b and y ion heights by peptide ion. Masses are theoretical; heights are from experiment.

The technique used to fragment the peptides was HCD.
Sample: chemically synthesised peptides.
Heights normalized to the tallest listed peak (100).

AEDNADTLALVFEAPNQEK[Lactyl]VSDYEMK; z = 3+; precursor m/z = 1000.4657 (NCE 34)
BEGIN PEAKS
#1 147.113/27.2 = y1
#2 201.087/13.3 = b2
#3 278.153/50.7 = y2
#4 316.114/8.5 = b3
#5 407.196/15.2 = y3
#6 501.194/14.3 = b5
#7 570.259/38.8 = y4
#8 616.221/6.9 = b6
#9 685.286/27.5 = y5
#10 717.269/8.9 = b7
#11 770.353/41.1 = y12(2+)
#12 772.318/100.0 = y6
#13 805.872/11.6 = y13(2+)
#14 830.353/19.6 = b8
#15 871.387/47.5 = y7
#16 901.390/41.2 = b9
#17 1014.474/27.0 = b10
#18 1071.503/39.2 = y8
#19 1113.542/8.9 = b11
#20 1114.540/14.0 = b20(2+)
#21 1200.545/32.8 = y9
#22 1328.604/9.7 = y10
#23 1442.647/16.5 = y11
#24 1539.700/50.9 = y12
#25 1610.737/12.1 = y13
END PEAKS

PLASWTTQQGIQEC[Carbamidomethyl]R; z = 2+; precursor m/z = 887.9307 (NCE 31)
BEGIN PEAKS
#1 175.119/40.5 = y1
#2 211.144/100.0 = b2
#3 282.181/80.0 = b3
#4 335.150/22.4 = y2
#5 369.213/53.8 = b4
#6 464.192/10.5 = y3
#7 555.293/11.5 = b5
#8 592.251/42.0 = y4
#9 610.788/4.4 = y10(2+)
#10 656.340/16.5 = b6
#11 705.335/10.8 = y5
#12 757.388/1.4 = b7
#13 762.356/59.1 = y6
#14 885.446/1.1 = b8
#15 890.415/49.9 = y7
#16 1013.505/10.8 = b9
#17 1018.473/38.3 = y8
#18 1119.521/52.3 = y9
#19 1183.611/7.7 = b11
#20 1220.569/58.1 = y10
#21 1406.648/25.8 = y11
#22 1493.680/15.1 = y12
#23 1564.717/18.8 = y13
END PEAKS

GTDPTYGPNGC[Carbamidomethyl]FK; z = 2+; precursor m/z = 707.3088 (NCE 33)
BEGIN PEAKS
#1 147.113/13.6 = y1
#2 159.076/3.5 = b2
#3 274.103/3.6 = b3
#4 294.181/7.5 = y2
#5 361.668/4.2 = y6(2+)
#6 371.156/3.0 = b4
#7 390.179/1.4 = y7(2+)
#8 454.212/3.9 = y3
#9 471.711/3.2 = y8(2+)
#10 472.204/5.0 = b5
#11 511.233/12.3 = y4
#12 570.761/22.1 = y10(2+)
#13 625.276/3.8 = y5
#14 628.274/1.1 = y11(2+)
#15 635.267/6.7 = b6
#16 692.289/2.0 = b7
#17 722.329/36.3 = y6
#18 779.350/100.0 = y7
#19 942.414/59.1 = y8
#20 1043.462/31.1 = y9
#21 1140.514/31.4 = y10
#22 1255.541/3.6 = y11
END PEAKS

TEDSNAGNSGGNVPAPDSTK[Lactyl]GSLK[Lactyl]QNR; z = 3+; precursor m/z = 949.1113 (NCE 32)
BEGIN PEAKS
#1 175.119/28.9 = y1
#2 231.098/14.9 = b2
#3 289.162/20.6 = y2
#4 346.124/4.5 = b3
#5 417.220/44.0 = y3
#6 537.799/9.2 = y8(2+)
#7 547.199/1.9 = b5
#8 588.323/1.2 = y9(2+)
#9 617.337/29.1 = y4
#10 618.237/22.4 = b6
#11 675.258/2.2 = b7
#12 730.421/12.7 = y5
#13 737.878/100.0 = y12(2+)
#14 773.397/12.2 = y13(2+)
#15 789.301/5.3 = b8
#16 817.453/9.9 = y6
#17 821.923/86.9 = y14(2+)
#18 871.458/1.9 = y15(2+)
#19 874.474/86.1 = y7
#20 876.333/3.3 = b9
#21 928.479/1.1 = y16(2+)
#22 1074.590/23.9 = y8
#23 1104.419/6.6 = b12
#24 1114.549/2.2 = y21(2+)
#25 1175.638/8.5 = y9
#26 1203.487/19.2 = b13
#27 1250.605/1.2 = y24(2+)
#28 1262.670/26.8 = y10
#29 1371.577/5.0 = b15
#30 1474.750/23.7 = y12
#31 1545.787/4.0 = y13
#32 1642.839/24.2 = y14
END PEAKS

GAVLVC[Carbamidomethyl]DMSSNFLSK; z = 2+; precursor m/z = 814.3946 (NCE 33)
BEGIN PEAKS
#1 129.066/8.3 = b2
#2 147.113/41.7 = y1
#3 228.134/100.0 = b3
#4 234.145/18.9 = y2
#5 341.218/39.3 = b4
#6 347.229/14.0 = y3
#7 440.287/6.9 = b5
#8 494.297/13.0 = y4
#9 608.340/10.6 = y5
#10 695.372/12.4 = y6
#11 782.404/17.5 = y7
#12 913.445/30.2 = y8
#13 1028.472/24.0 = y9
#14 1188.502/60.5 = y10
#15 1287.571/24.0 = y11
#16 1400.655/13.2 = y12
END PEAKS

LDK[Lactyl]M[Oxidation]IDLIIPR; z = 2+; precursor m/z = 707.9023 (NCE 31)
BEGIN PEAKS
#1 175.119/35.4 = y1
#2 229.118/14.3 = b2
#3 272.172/100.0 = y2
#4 385.256/50.5 = y3
#5 429.234/47.2 = b3
#6 498.340/24.8 = y4
#7 576.270/18.8 = b4
#8 593.847/2.8 = y9(2+)
#9 611.424/37.4 = y5
#10 689.354/16.3 = b5
#11 726.451/60.9 = y6
#12 804.381/5.6 = b6
#13 839.535/55.4 = y7
#14 917.465/13.7 = b7
#15 986.570/26.8 = y8
#16 1030.549/6.1 = b8
#17 1143.633/3.2 = b9
#18 1186.686/3.7 = y9
END PEAKS

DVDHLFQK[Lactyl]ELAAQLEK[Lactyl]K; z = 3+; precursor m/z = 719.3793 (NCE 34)
BEGIN PEAKS
#1 147.113/34.8 = y1
#2 215.103/6.7 = b2
#3 347.229/80.2 = y2
#4 394.729/4.6 = y6(2+)
#5 428.203/4.8 = b7(2+)
#6 467.188/31.2 = b4
#7 476.271/35.7 = y3
#8 528.261/58.8 = b8(2+)
#9 580.273/53.4 = b5
#10 589.356/51.8 = y4
#11 592.783/21.7 = b9(2+)
#12 649.325/5.0 = b10(2+)
#13 684.843/3.4 = b11(2+)
#14 717.414/40.2 = y5
#15 727.341/49.4 = b6
#16 788.451/82.0 = y6
#17 855.400/83.8 = b7
#18 859.488/100.0 = y7
#19 972.572/42.0 = y8
#20 1055.516/48.5 = b8
#21 1101.615/18.2 = y9
#22 1184.558/87.6 = b9
#23 1297.642/13.1 = b10
#24 1301.731/4.6 = y10
END PEAKS

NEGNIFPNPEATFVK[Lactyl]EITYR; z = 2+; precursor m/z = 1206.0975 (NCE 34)
BEGIN PEAKS
#1 175.119/66.7 = y1
#2 244.093/39.6 = b2
#3 301.114/35.6 = b3
#4 415.157/57.3 = b4
#5 528.241/44.4 = b5
#6 1736.885/100.0 = y14
END PEAKS

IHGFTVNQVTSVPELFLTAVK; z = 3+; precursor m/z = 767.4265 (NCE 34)
BEGIN PEAKS
#1 147.113/8.1 = y1
#2 159.113/1.9 = y3(2+)
#3 246.181/4.9 = y2
#4 251.150/13.9 = b2
#5 308.172/3.6 = b3
#6 317.218/3.4 = y3
#7 328.182/1.7 = b6(2+)
#8 385.203/10.9 = b7(2+)
#9 418.266/14.6 = y4
#10 449.233/25.9 = b8(2+)
#11 455.240/4.1 = b4
#12 498.767/6.1 = b9(2+)
#13 509.303/16.1 = y9(2+)
#14 531.350/7.9 = y5
#15 549.291/2.3 = b10(2+)
#16 556.288/13.4 = b5
#17 592.807/1.0 = b11(2+)
#18 642.341/2.3 = b12(2+)
#19 655.356/28.7 = b6
#20 678.419/10.0 = y6
#21 769.399/18.1 = b7
#22 791.503/15.0 = y7
#23 823.462/1.2 = y15(2+)
#24 897.458/53.1 = b8
#25 920.545/7.6 = y8
#26 996.526/13.6 = b9
#27 1017.598/100.0 = y9
#28 1097.574/1.8 = b10
#29 1116.666/5.6 = y10
#30 1184.606/3.2 = b11
#31 1203.698/9.1 = y11
#32 1283.674/2.3 = b12
#33 1304.746/19.0 = y12
#34 1403.814/1.9 = y13
END PEAKS

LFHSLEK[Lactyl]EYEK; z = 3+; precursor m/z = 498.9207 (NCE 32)
BEGIN PEAKS
#1 147.113/100.0 = y1
#2 199.613/0.7 = b3(2+)
#3 261.160/1.9 = b2
#4 276.155/7.2 = y2
#5 284.634/0.5 = y4(2+)
#6 364.192/0.8 = b6(2+)
#7 384.692/3.7 = y5(2+)
#8 398.219/10.4 = b3
#9 439.219/21.7 = y3
#10 464.250/2.8 = b7(2+)
#11 485.251/6.6 = b4
#12 528.772/0.7 = b8(2+)
#13 549.272/4.9 = y8(2+)
#14 568.261/8.6 = y4
#15 598.335/4.5 = b5
#16 610.303/2.6 = b9(2+)
#17 617.801/0.4 = y9(2+)
#18 691.335/4.2 = y10(2+)
#19 727.377/6.2 = b6
#20 768.377/5.2 = y5
#21 897.420/1.6 = y6
#22 927.493/4.1 = b7
#23 1010.504/0.4 = y7
#24 1097.536/3.5 = y8
END PEAKS

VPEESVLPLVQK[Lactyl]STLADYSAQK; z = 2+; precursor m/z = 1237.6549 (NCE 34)
BEGIN PEAKS
#1 147.113/46.5 = y1
#2 197.128/67.4 = b2
#3 275.171/31.8 = y2
#4 326.171/39.4 = b3
#5 346.208/34.9 = y3
#6 433.241/45.7 = y4
#7 455.214/58.7 = b4
#8 542.246/100.0 = b5
#9 596.304/91.8 = y5
#10 641.314/69.1 = b6
#11 642.328/43.0 = y11(2+)
#12 782.368/49.3 = y7
#13 1083.532/40.3 = y10
END PEAKS

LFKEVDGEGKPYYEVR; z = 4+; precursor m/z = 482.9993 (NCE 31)
BEGIN PEAKS
#1 175.119/37.7 = y1
#2 261.160/14.3 = b2
#3 274.187/57.6 = y2
#4 366.700/4.9 = b6(2+)
#5 389.255/1.2 = b3
#6 403.230/23.1 = y3
#7 413.708/33.6 = y6(2+)
#8 455.235/6.2 = b12(3+)
#9 506.267/12.1 = y8(2+)
#10 518.297/13.7 = b4
#11 556.946/24.7 = y14(3+)
#12 566.293/23.3 = y4
#13 599.299/34.6 = y10(2+)
#14 605.969/41.2 = y15(3+)
#15 656.812/31.1 = y11(2+)
#16 706.346/12.0 = y12(2+)
#17 732.393/1.5 = b6
#18 763.880/4.6 = b13(2+)
#19 770.868/27.9 = y13(2+)
#20 789.414/8.3 = b7
#21 826.409/100.0 = y6
#22 828.401/10.5 = b14(2+)
#23 954.504/1.6 = y7
#24 1011.526/1.3 = y8
END PEAKS

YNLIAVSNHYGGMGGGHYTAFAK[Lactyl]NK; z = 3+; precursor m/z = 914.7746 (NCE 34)
BEGIN PEAKS
#1 147.113/8.6 = y1
#2 261.156/13.1 = y2
#3 278.114/100.0 = b2
#4 391.198/44.4 = b3
#5 461.272/9.7 = y3
#6 532.309/12.0 = y4
#7 679.377/10.3 = y5
#8 750.414/8.6 = y6
#9 784.370/3.6 = y15(2+)
#10 851.462/15.8 = y7
#11 934.431/8.2 = y17(2+)
#12 1014.525/12.1 = y8
#13 1034.968/7.3 = y19(2+)
#14 1084.503/4.3 = y20(2+)
#15 1120.021/16.2 = y21(2+)
#16 1322.649/11.4 = y12
#17 1567.732/11.7 = y15
#18 1730.796/5.0 = y16
END PEAKS